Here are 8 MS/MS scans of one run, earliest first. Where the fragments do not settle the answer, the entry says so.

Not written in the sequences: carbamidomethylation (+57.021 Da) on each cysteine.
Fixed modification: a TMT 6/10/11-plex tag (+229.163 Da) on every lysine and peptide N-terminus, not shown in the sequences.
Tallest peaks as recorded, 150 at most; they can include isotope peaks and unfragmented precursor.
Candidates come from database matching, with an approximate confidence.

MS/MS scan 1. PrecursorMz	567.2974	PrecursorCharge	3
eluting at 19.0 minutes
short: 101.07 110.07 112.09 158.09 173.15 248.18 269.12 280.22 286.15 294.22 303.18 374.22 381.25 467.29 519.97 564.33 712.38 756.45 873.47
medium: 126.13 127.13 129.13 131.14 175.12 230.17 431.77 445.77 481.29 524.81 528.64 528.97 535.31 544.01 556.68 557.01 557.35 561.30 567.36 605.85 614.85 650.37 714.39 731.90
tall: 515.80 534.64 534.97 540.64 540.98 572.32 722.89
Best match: KSSEAS[Phospho]PTAQR [99%]
Modifications: phosphorylation on S6; Monoisotopic mass: 1698.8708 Da; Bond coverage: 8 of 10; Stretches of unproven order: P7-T8
Identified fragments: 534.64 [precursor-H3PO4+++], 534.97 [precursor-H3PO4+++ iso1], 515.80 [b6-H3PO4++], 572.32 [y5], 126.13 [reporter], 127.13 [reporter], 129.13 [reporter], 445.77 [b4++], 131.14 [reporter], 175.12 [y1], 230.17 [intact tag], 535.31 [precursor-H3PO4+++ iso2], 614.85 [b8-H3PO4++], 481.29 [b5++], 561.30 [precursor-H2O+++], 650.37 [b9-H3PO4++], 712.38 [y7-H3PO4], 374.22 [y3], 381.25 [b3++], 564.33 [b7-H3PO4++], 303.18 [y2], 286.15 [y2-NH3], 158.09 [y1-NH3], 112.09 [R-NH3 immonium], 294.22 [b1++], 101.07 [Q immonium]

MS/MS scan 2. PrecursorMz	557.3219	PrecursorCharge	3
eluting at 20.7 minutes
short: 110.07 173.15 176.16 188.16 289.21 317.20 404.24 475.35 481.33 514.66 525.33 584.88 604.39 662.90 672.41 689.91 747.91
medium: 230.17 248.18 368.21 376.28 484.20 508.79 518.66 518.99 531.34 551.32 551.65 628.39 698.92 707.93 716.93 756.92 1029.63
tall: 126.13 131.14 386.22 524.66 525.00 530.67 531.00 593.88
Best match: SS[Phospho]PQKEVK [99%]
Modifications: phosphorylation on S2; Monoisotopic mass: 1668.9420 Da; Bond coverage: 6 of 7; Stretches of unproven order: P3-Q4
Identified fragments: 593.88 [y6++], 524.66 [precursor-H3PO4+++], 525.00 [precursor-H3PO4+++ iso1], 386.22 [b2-H3PO4], 131.14 [reporter], 126.13 [reporter], 230.17 [intact tag], 551.32 [precursor-H2O+++], 376.28 [y1], 551.65 [precursor-H2O+++ iso1], 628.39 [y7-H3PO4++], 484.20 [b2], 481.33 [y4++], 525.33 [precursor-H3PO4+++ iso2], 584.88 [y6-H2O++], 475.35 [y2], 317.20 [b1], 604.39 [y3], 289.21 [a1]

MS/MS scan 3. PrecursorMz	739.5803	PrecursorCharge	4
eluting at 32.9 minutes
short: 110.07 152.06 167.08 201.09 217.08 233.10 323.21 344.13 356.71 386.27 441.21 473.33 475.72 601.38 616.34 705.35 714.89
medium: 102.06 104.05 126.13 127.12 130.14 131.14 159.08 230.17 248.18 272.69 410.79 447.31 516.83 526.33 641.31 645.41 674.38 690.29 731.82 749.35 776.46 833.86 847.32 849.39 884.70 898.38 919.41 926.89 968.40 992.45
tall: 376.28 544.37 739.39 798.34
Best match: RAS[Phospho]WAS[Phospho]ENGETDAEGTQMTPAK [98%]
Modifications: phosphorylation on S3 and phosphorylation on S6; Monoisotopic mass: 2954.2924 Da; Bond coverage: 8 of 21; Stretches of unproven order: A2-A5, S6-D12, A13-Q17
Identified fragments: 544.37 [y3], 798.34 [b12-H3PO4++], 376.28 [y1], 272.69 [y3++], 645.41 [y4], 447.31 [y2], 898.38 [b14-H3PO4++], 833.86 [b13-H3PO4++], 130.14 [reporter], 126.13 [reporter], 127.12 [reporter], 847.32 [b12++], 230.17 [intact tag], 776.46 [y5], 131.14 [reporter], 926.89 [b15-H3PO4++], 102.06 [E immonium], 104.05 [M immonium], 526.33 [b3-H3PO4], 323.21 [y4++], 475.72 [b6-H3PO4++], 441.21 [b5++], 356.71 [b4-H3PO4++], 233.10 [int. MT], 386.27 [b1], 201.09 [int. AE], 217.08 [int. TD]

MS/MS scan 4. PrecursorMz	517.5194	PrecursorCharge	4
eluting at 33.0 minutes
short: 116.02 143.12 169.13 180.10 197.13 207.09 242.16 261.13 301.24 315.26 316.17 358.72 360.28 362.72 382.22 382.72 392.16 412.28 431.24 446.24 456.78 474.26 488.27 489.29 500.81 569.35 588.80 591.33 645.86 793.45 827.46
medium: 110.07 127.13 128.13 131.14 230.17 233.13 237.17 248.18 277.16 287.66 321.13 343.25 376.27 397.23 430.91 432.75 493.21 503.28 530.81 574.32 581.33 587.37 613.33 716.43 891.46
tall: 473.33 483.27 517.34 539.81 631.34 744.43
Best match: LCAGIM[Oxidation]ITAS[Phospho]HNPK [98%]
Modifications: oxidation on M6 and phosphorylation on S10; Monoisotopic mass: 2066.0460 Da; Bond coverage: 10 of 13; Stretches of unproven order: I7-S10
Identified fragments: 631.34 [b4], 473.33 [y2], 744.43 [b5], 483.27 [y7-H3PO4++], 539.81 [y8-H3PO4++], 503.28 [b2], 613.33 [b4-H2O], 397.23 [y5-H3PO4++], 376.27 [y1], 432.75 [y6-H3PO4++], 230.17 [intact tag], 587.37 [y3], 574.32 [b3], 127.13 [reporter], 128.13 [reporter], 131.14 [reporter], 716.43 [a5], 110.07 [H immonium], 891.46 [b6], 233.13 [int. IM[Oxidation]-CO], 343.25 [b1], 237.17 [y2++], 362.72 [y4++], 261.13 [int. IM[Oxidation]], 588.80 [y8++], 793.45 [y5-H3PO4], 315.26 [a1], 827.46 [b6-CH4SO]

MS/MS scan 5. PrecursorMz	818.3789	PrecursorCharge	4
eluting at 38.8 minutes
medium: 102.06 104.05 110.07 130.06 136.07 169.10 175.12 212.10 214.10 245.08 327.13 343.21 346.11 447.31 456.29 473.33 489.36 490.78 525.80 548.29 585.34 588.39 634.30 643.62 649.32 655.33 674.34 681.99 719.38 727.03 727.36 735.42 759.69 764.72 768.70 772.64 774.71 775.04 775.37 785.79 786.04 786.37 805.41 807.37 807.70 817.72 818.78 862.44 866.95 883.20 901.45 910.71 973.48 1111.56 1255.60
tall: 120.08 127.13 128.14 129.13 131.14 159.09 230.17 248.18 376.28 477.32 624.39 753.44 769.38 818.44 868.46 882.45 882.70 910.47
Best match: RAS[Phospho]S[Phospho]KGGGGYTCQSGSGWDEFTK [15%]; alternatively RASSKGGGGYTCQS[Phospho]GS[Phospho]GWDEFTK [10%]; alternatively RASSKGGGGY[Phospho]TCQS[Phospho]GSGWDEFTK [5%]; alternatively RASSKGGGGYT[Phospho]CQS[Phospho]GSGWDEFTK [5%]
Identified fragments under the best match: 477.32 [y2], 868.46 [y5], 624.39 [y3], 376.28 [y1], 753.44 [y4], 127.13 [reporter], 128.14 [reporter], 129.13 [reporter], 131.14 [reporter], 159.09 [W immonium], 230.17 [intact tag], 120.08 [F immonium], 136.07 [Y immonium], 807.37 [y12-NH3++], 1111.56 [y7], 735.42 [y4-H2O], 102.06 [E immonium], 643.62 [b13+++], 245.08 [int. DE], 525.80 [b5-H3PO4++]

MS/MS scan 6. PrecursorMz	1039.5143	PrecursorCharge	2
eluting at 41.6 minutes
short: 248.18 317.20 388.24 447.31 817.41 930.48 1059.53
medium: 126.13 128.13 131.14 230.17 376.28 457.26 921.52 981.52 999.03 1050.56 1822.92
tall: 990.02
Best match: SAS[Phospho]SSWLEGTSTQAK [75%]; alternatively SASS[Phospho]SWLEGTSTQAK [10%]; alternatively SASSS[Phospho]WLEGTSTQAK [10%]
Identified fragments under the best match: 126.13 [reporter], 128.13 [reporter], 230.17 [intact tag], 131.14 [reporter], 921.52 [y7], 457.26 [b3-H3PO4], 376.28 [y1], 1050.56 [y8], 447.31 [y2], 1059.53 [b8-H3PO4], 930.48 [b7-H3PO4], 388.24 [b2], 317.20 [b1], 817.41 [b6-H3PO4]

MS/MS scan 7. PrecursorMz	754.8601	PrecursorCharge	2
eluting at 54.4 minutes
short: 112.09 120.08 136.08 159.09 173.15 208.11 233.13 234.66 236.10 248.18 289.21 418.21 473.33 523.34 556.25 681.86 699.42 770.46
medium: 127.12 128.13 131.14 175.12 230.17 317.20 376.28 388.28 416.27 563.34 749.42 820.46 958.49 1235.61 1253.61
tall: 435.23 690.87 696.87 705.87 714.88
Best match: SVFWASS[Phospho]PYR [90%]; alternatively SVFWAS[Phospho]SPYR [10%]
Modifications: phosphorylation on S7; Monoisotopic mass: 1507.7064 Da; Bond coverage: 7 of 9; Stretches of unproven order: S6-S7, P8-Y9
Identified fragments under the best match: 705.87 [precursor-H3PO4++], 435.23 [y3], 127.12 [reporter], 820.46 [b5], 131.14 [reporter], 128.13 [reporter], 175.12 [y1], 230.17 [intact tag], 563.34 [b3], 749.42 [b4], 416.27 [b2], 317.20 [b1], 388.28 [a2], 418.21 [y3-NH3], 136.08 [Y immonium], 289.21 [a1], 112.09 [R-NH3 immonium], 120.08 [F immonium], 159.09 [W immonium]

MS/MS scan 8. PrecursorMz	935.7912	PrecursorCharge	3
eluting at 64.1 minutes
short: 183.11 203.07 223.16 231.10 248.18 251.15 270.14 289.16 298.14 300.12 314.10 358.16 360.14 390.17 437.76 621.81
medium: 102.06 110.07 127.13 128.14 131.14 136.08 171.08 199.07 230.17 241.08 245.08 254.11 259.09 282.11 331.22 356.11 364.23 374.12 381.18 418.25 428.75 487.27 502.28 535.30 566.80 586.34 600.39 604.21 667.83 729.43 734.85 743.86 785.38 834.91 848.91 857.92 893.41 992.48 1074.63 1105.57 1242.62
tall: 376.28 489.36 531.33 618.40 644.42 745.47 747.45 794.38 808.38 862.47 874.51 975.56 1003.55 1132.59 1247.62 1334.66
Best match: TSLITEEEDSTS[Phospho]EVLDEELK [75%]; alternatively TSLITEEEDST[Phospho]SEVLDEELK [25%]
Identified fragments under the best match: 975.56 [y6], 376.28 [y1], 862.47 [y5], 644.42 [b4], 489.36 [y2], 747.45 [y4], 874.51 [b6], 1003.55 [b7], 618.40 [y3], 1247.62 [b9], 745.47 [b5], 1334.66 [b10], 1132.59 [b8], 531.33 [b3], 127.13 [reporter], 131.14 [reporter], 128.14 [reporter], 1074.63 [y7], 230.17 [intact tag], 259.09 [int. EE], 729.43 [y4-H2O], 374.12 [int. EED], 102.06 [E immonium], 245.08 [int. ED], 418.25 [b2], 241.08 [int. EE-H2O], 356.11 [int. EED-H2O], 600.39 [y3-H2O], 331.22 [b1], 360.14 [int. TEE], 203.07 [int. DS], 231.10 [int. TE], 358.16 [int. LDE]

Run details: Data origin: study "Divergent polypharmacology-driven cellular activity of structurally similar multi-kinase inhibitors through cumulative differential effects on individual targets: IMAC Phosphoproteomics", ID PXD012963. Source organism: Homo sapiens. The study compares two structurally related multi-kinase inhibitors, foretinib and cabozantinib, in lung cancer cells to explain their different anticancer activity. This dataset holds IMAC phosphoproteomics of H1155 cells treated with either drug or DMSO in duplicate, with all six samples combined in one TMT 6-plex pool and split into fractions. Enzyme used for proteolysis: trypsin. Instrument used: Q Exactive.